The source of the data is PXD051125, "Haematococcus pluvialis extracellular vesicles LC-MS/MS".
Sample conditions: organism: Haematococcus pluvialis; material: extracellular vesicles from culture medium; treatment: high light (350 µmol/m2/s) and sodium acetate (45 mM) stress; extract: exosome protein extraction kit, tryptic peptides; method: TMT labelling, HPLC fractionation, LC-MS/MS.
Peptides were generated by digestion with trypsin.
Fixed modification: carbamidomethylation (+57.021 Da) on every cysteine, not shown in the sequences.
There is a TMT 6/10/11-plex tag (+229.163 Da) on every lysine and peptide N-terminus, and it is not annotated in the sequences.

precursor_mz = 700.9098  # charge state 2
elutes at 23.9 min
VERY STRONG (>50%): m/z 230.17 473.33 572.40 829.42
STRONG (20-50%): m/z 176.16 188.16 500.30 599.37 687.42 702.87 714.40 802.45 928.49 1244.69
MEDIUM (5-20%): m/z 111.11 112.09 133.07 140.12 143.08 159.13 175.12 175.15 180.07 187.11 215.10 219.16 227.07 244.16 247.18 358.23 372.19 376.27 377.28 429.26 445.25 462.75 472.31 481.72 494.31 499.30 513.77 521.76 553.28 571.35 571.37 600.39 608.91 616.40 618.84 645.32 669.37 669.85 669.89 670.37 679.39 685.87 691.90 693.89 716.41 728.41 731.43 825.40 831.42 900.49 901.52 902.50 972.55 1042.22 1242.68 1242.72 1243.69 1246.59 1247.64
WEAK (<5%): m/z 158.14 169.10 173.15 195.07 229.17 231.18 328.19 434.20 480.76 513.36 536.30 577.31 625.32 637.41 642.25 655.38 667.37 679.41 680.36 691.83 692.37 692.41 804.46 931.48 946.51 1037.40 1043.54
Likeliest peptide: GAAAVDDVPK - 0.99
Modifications: only the fixed ones
Formula: C56[13C]8H107N13[15N]2O19
Mass error: -1.9 ppm
Explained intensity: 53%
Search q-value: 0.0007
From protein: Uncharacterized protein (HaLaN_29551, A0A6A0AEG6)
Location: 54-63
Ions assigned: 143.08 (int. AA); 187.11 (int. VD-CO); 215.10 (int. VD); 230.17 (cleaved tag); 358.23 (b2); 376.27 (y1); 429.26 (b3); 473.33 (y2); 500.30 (b4); 571.37 (a5); 572.40 (y3); 599.37 (b5); 687.42 (y4); 691.90 (prec-H2O^2+); 714.40 (b6); 802.45 (y5); 829.42 (b7); 900.49 (a8); 901.52 (y6); 928.49 (b8); 972.55 (y7)